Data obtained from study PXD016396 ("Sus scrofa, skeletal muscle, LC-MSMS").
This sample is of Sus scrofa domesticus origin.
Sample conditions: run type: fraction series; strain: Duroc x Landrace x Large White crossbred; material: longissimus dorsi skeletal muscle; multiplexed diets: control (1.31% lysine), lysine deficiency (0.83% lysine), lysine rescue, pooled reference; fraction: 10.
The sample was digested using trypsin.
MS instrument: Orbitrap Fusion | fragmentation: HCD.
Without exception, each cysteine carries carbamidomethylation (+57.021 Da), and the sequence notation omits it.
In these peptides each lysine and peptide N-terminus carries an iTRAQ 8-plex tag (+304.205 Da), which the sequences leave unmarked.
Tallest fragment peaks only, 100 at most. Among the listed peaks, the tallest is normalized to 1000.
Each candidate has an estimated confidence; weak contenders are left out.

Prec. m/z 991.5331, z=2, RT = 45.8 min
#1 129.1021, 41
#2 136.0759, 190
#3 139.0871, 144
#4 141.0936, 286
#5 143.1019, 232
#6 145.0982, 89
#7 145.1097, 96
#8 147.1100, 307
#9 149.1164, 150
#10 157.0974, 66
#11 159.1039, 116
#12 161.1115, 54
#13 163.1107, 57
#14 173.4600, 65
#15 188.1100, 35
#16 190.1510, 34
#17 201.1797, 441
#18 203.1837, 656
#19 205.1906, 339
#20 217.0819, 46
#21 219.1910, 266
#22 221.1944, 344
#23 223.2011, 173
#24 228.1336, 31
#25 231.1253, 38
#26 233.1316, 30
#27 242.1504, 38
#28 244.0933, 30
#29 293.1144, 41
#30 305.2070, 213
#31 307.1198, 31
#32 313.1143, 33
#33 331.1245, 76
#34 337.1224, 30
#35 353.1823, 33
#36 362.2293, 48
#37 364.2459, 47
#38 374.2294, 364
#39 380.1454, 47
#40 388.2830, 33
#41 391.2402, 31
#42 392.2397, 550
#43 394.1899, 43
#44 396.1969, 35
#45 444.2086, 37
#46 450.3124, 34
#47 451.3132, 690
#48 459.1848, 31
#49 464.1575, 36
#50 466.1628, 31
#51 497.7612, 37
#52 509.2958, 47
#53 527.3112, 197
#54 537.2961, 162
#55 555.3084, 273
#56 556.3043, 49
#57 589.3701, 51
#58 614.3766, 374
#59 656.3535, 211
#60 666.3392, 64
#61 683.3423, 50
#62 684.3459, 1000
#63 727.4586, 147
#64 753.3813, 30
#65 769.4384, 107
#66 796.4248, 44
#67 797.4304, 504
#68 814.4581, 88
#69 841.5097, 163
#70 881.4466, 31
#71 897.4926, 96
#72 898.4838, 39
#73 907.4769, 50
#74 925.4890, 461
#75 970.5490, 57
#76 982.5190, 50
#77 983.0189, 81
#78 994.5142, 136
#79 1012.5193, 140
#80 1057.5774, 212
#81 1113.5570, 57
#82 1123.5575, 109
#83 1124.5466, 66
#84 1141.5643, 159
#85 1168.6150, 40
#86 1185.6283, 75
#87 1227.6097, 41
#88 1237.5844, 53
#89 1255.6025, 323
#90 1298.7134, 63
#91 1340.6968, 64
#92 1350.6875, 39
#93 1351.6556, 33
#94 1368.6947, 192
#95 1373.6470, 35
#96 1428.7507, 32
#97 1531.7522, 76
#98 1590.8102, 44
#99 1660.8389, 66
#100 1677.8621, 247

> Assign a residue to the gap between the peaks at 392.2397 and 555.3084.
The difference is 163.0687, which corresponds to tyrosine (Y), residue mass 163.0633.

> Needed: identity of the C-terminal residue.
It is lysine (K).

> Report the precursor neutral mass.
It comes to 1981.052 Da, via (m/z − 1.00728) × 2.

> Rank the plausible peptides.
  SYELQSENLYK 0.99

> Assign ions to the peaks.
  451.3132 y1+
  614.3766 y2+
  727.4586 y3+
  841.5097 y4+
  970.5490 y5+
  1057.5774 y6+
  1185.6283 y7+
  1298.7134 y8+
  1590.8102 y10+
  392.2397 b1+
  555.3084 b2+
  684.3459 b3+
  797.4304 b4+
  925.4890 b5+
  1012.5193 b6+
  1141.5643 b7+
  1255.6025 b8+
  1368.6947 b9+
  1531.7522 b10+
  1168.6150 y7-NH3+
  537.2961 b2-H2O+
  666.3392 b3-H2O+
  907.4769 b5-H2O+
  994.5142 b6-H2O+
  1123.5575 b7-H2O+
  1124.5466 b7-NH3+
  1237.5844 b8-H2O+
  1350.6875 b9-H2O+
  1351.6556 b9-NH3+
  364.2459 a1+
  527.3112 a2+
  656.3535 a3+
  769.4384 a4+
  897.4926 a5+
  1227.6097 a8+
  1340.6968 a9+
  982.5190 precursor-H2O++
  983.0189 precursor-NH3++
  217.0819 int(SE)
  228.1336 int(NL)
  242.1504 int(LQ)
  244.0933 int(EN)
  313.1143 int(SEN-H2O)
  331.1245 int(SEN)
  444.2086 int(SENL)
  136.0759 Y immonium

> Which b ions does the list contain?
b1, b2, b3, b4, b5, b6, b7, b8, b9 and b10.

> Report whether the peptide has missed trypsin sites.
None were missed.

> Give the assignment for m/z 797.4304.
m/z 797.4304 is due to b4+, that is, the first 4 residues (SYEL), charge 1+.

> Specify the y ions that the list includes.
y1, y2, y3, y4, y5, y6, y7, y8 and y10.